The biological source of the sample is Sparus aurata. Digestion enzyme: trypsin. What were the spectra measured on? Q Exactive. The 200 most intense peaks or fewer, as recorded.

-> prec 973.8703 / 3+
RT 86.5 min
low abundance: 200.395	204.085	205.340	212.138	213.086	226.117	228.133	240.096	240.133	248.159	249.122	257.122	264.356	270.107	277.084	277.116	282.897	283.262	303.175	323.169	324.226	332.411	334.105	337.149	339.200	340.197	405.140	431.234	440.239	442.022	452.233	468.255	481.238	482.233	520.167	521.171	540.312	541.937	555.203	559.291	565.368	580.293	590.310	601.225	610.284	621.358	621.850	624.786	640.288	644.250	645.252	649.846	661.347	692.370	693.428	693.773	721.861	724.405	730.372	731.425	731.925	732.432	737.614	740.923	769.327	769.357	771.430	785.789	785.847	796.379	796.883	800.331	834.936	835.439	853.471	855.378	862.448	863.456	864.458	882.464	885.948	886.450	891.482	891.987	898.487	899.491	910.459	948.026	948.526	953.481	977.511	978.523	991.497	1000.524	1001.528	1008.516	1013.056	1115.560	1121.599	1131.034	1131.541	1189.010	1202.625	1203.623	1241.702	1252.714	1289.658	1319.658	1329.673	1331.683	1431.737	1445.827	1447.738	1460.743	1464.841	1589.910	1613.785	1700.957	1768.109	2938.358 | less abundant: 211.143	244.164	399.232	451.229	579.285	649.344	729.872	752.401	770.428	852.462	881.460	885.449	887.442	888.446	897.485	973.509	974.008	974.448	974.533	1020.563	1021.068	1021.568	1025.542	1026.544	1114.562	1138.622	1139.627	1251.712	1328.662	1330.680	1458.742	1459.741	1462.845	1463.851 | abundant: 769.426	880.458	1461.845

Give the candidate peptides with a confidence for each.
- ELRPQQQPPQQQPLLLQQPLQQQR | 99%

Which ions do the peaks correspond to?
211.143 -> PL internal | 226.117 -> PQ internal | 240.133 -> b4-NH3++ | 257.122 -> QQ internal | 303.175 -> y2+ | 323.169 -> QPP internal | 324.226 -> PLL internal | 339.200 -> QPL internal | 399.232 -> b3+ | 431.234 -> y3+ | 451.229 -> QQPP internal | 452.233 -> QQPP internal isotope | 482.233 -> PQQQ internal | 559.291 -> y4+ | 565.368 -> PLLLQ internal | 579.285 -> PQQQP internal | 580.293 -> PQQQP internal isotope | 692.370 -> PQQQPL internal | 693.428 -> PLLLQQ internal | 724.405 -> a6+ | 729.872 -> b12++ | 730.372 -> b12++ isotope | 731.425 -> y12++ | 731.925 -> y12++ isotope | 732.432 -> y12++ 2nd isotope | 752.401 -> b6+ | 769.426 -> y6+ | 770.428 -> y6+ isotope | 771.430 -> y6+ 2nd isotope | 834.936 -> b14++ | 835.439 -> b14++ isotope | 852.462 -> a7+ | 853.471 -> a7+ isotope | 862.448 -> b7-H2O+ | 863.456 -> b7-H2O+ isotope | 880.458 -> b7+ | 881.460 -> b7+ isotope | 882.464 -> b7+ 2nd isotope | 891.482 -> b15++ | 891.987 -> b15++ isotope | 897.485 -> y7+ | 898.487 -> y7+ isotope | 899.491 -> y7+ 2nd isotope | 948.026 -> b16++ | 948.526 -> b16++ isotope | 977.511 -> b8+ | 1008.516 -> y8-NH3+ | 1020.563 -> y17++ | 1021.068 -> y17++ isotope | 1021.568 -> y17++ 2nd isotope | 1025.542 -> y8+ | 1026.544 -> y8+ isotope | 1121.599 -> y9-NH3+ | 1138.622 -> y9+ | 1139.627 -> y9+ isotope | 1202.625 -> b10+ | 1203.623 -> b10+ isotope | 1251.712 -> y10+ | 1252.714 -> y10+ isotope | 1330.680 -> b11+ | 1331.683 -> b11+ isotope | 1458.742 -> b12+ | 1459.741 -> b12+ isotope | 1460.743 -> b12+ 2nd isotope | 1461.845 -> y12+ | 1462.845 -> y12+ isotope | 1463.851 -> y12+ 2nd isotope | 1589.910 -> y13+

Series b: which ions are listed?
b3, b6, b7, b8, b10, b11, b12, b14, b15 and b16.

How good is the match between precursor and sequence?
The theoretical m/z is 973.8686, which gives an error of +1.8 ppm.

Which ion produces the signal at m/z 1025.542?
That peak, m/z 1025.542, is y8+: the last 8 residues (QQPLQQQR), charge 1+.